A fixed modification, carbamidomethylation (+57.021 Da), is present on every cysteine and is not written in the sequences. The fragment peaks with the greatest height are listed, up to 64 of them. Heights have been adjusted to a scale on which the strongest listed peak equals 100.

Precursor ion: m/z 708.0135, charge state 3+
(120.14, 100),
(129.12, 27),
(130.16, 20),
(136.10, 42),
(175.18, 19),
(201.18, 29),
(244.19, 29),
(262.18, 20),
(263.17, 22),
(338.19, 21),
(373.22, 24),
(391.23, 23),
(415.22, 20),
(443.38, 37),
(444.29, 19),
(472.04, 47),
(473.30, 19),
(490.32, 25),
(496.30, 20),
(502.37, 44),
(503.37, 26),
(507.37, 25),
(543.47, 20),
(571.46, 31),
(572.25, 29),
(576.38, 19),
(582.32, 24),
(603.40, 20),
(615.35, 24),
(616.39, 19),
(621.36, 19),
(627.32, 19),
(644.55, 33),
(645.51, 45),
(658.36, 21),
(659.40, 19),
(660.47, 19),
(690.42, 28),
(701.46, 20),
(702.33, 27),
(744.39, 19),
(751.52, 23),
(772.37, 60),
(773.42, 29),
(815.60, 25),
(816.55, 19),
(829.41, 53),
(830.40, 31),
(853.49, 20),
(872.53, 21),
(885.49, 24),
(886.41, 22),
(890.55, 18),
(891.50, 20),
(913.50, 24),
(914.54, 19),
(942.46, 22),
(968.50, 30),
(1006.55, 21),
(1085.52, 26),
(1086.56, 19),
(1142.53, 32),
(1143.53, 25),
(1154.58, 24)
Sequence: unidentified

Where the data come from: The sample was obtained from Exaiptasia diaphana. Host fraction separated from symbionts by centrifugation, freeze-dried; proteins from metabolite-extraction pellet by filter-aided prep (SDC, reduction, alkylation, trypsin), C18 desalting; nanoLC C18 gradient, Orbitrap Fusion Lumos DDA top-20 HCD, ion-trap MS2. Cleaved with trypsin. Setup: Orbitrap Fusion Lumos, HCD. Fragments were measured at unit resolution, so match them within 0.5 m/z.